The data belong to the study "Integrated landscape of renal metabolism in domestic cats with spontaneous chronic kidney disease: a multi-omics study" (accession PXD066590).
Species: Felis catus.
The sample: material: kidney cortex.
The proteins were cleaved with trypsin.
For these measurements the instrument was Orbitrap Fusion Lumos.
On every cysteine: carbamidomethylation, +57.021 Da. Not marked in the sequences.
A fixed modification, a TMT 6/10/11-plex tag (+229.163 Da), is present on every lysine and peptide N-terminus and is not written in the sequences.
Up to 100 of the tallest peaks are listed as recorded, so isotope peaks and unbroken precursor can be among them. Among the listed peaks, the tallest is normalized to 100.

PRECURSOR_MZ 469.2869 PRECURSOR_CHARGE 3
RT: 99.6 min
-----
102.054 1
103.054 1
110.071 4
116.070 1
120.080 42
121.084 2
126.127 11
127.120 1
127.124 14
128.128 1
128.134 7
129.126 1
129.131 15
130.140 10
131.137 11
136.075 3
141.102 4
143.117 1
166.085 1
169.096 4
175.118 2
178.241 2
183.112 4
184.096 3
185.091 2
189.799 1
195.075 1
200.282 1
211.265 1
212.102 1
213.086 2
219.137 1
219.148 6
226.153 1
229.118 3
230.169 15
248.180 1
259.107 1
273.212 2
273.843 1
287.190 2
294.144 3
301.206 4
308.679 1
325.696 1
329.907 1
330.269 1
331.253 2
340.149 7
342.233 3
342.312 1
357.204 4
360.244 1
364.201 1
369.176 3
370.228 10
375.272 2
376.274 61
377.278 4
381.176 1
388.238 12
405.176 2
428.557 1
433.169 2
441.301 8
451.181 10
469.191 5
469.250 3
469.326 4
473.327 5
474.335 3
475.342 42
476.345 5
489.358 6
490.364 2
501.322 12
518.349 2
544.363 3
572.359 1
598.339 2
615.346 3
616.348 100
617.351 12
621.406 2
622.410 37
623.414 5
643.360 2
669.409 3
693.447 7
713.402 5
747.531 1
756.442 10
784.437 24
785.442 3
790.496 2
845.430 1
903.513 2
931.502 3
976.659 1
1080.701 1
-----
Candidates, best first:
  ASLDPAFVK [very strong]
Modifications: only the fixed ones
Theoretical neutral mass: 1404.8382 Da
Matched intensity: 79%
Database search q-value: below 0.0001
Measured neutral mass: 1404.839 Da
Order not shown by the fragments: none
Peak assignments:
F immonium: 120.080
F immonium M+1: 121.084
reporter ion: 126.127
reporter ion: 127.120
reporter ion: 127.124
reporter ion: 128.128
reporter ion: 128.134
reporter ion: 129.126
reporter ion: 129.131
reporter ion: 130.140
reporter ion: 131.137
int(PA-CO): 141.102
int(PA): 169.096
int(DP-CO): 185.091
int(DP): 213.086
int(LD): 229.118
whole tag: 230.169
a1: 273.212
b1: 301.206
a2: 360.244
b2-H2O: 370.228
y1: 376.274
y1 M+1: 377.278
b2: 388.238
a3: 473.327
a3 M+1: 474.335
y2: 475.342
y2 M+1: 476.345
b3: 501.322
b4-H2O: 598.339
b4: 616.348
b4 M+1: 617.351
y3: 622.410
y3 M+1: 623.414
y4: 693.447
b5: 713.402
a6: 756.442
b6: 784.437
b6 M+1: 785.442
y5: 790.496
a7: 903.513
b7: 931.502